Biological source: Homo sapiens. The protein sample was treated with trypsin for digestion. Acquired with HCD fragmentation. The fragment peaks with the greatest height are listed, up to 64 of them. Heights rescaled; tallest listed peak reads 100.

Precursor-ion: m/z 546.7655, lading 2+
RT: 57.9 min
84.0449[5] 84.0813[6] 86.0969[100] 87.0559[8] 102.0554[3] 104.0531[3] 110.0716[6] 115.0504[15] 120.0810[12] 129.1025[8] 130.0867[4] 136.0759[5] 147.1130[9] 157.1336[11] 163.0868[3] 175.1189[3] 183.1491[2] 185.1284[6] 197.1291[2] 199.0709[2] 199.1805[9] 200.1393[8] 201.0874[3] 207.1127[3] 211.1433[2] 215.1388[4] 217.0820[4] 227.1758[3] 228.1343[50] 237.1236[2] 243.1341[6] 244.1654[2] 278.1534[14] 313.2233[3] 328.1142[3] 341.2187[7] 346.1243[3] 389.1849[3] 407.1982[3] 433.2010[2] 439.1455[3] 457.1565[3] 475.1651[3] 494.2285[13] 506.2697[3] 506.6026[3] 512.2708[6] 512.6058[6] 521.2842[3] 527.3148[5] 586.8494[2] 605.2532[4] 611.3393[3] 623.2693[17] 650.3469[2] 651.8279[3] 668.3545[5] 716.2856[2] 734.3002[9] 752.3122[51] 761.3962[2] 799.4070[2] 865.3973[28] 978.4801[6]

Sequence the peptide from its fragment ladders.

Precursor m/z 546.7655, charge 2+, neutral mass 1091.516 Da.

In the y series, reading runs from the C-terminus and begins at water plus a proton (19.018):
y1 147.1130: +128.0952 = K
y2 278.1534: +131.0404 = M
y3 407.1982: +129.0448 = E
y4 494.2285: +87.0303 = S
y5 623.2693: +129.0408 = E
y6 752.3122: +129.0429 = E
y7 865.3973: +113.0851 = L/I
y8 978.4801: +113.0828 = L/I
Delta mass, final y ion to intact peptide (MH+): 114.04 = a gap consistent with N, or G + G

The b ladder begins at 1.007 (a proton) and is read from the N-terminus:
b? 115.0504: +114.0431 = a gap consistent with N, or G + G
b? 228.1343: +113.0839 = L/I
b? 341.2187: +113.0844 = L/I

Partial sequence: (114.0431 Da)LLEESEMK. Read L as L or I.

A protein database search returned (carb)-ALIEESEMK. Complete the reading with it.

114.0431 Da is (carb)-A, whose residues add up to 114.043.
The whole peptide comes to 1091.517 Da, against 1091.516 measured.

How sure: almost certain
Assigned peaks: 84.0449 = immonium E-H2O, 84.0813 = immonium K-NH3, 86.0969 = immonium L/I, 87.0559 = a1, 102.0554 = immonium E, 104.0531 = immonium M, 115.0504 = b1, 129.1025 = y1-H2O, 130.0867 = y1-NH3, 147.1130 = y1, 199.0709 = ES-H2O internal, 199.1805 = LI-CO internal, 200.1393 = a2, 215.1388 = IE-CO internal, 217.0820 = ES internal, 227.1758 = LI internal, 228.1343 = b2, 243.1341 = IE internal, 278.1534 = y2, 313.2233 = a3, 328.1142 = EES-H2O internal, 341.2187 = b3, 346.1243 = EES internal, 389.1849 = y3-H2O, 407.1982 = y3, 433.2010 = y7++, 475.1651 = EESE internal, 494.2285 = y4, 623.2693 = y5, 734.3002 = y6-H2O, 752.3122 = y6, 865.3973 = y7, 978.4801 = y8